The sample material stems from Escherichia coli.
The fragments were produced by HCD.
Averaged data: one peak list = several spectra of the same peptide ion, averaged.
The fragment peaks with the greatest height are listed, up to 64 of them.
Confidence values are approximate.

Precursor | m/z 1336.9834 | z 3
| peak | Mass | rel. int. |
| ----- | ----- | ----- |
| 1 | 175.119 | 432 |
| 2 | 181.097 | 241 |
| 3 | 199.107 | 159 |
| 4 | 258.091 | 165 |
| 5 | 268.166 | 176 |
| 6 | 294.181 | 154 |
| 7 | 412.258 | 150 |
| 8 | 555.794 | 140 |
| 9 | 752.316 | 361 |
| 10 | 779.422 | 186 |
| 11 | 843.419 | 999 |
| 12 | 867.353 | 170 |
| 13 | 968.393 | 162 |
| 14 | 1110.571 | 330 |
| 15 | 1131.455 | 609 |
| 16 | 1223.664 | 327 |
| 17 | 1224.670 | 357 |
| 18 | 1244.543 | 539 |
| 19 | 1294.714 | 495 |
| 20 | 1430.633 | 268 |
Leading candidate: ALAHFM(+15.99)GVPVAIAPTIASTDAPC(+57.02)SALSVIYTDEGEFDR
Posterior probability: 0.90
Elemental formula: C177H274N44O58S2; Matched intensity: 95%; Bonds covered: 11 of 37; From protein: Glycerol dehydrogenase (gldA, P0A9S5); Location: 102-139; Species: Escherichia coli
Identified fragments: y1 175.12 | int. PT-H2O 181.10 | int. PT 199.11 | int. PC(+57.02) 258.09 | int. PVA 268.17 | b11^2 555.79 | y6 752.32 | b8-CH4SO 779.42 | b8 843.42 | y7 867.35 | y8 968.39 | b11 1110.57 | y9 1131.46 | b12 1223.66 | b12+i 1224.67 | y10 1244.54 | b13 1294.71 | y12 1430.63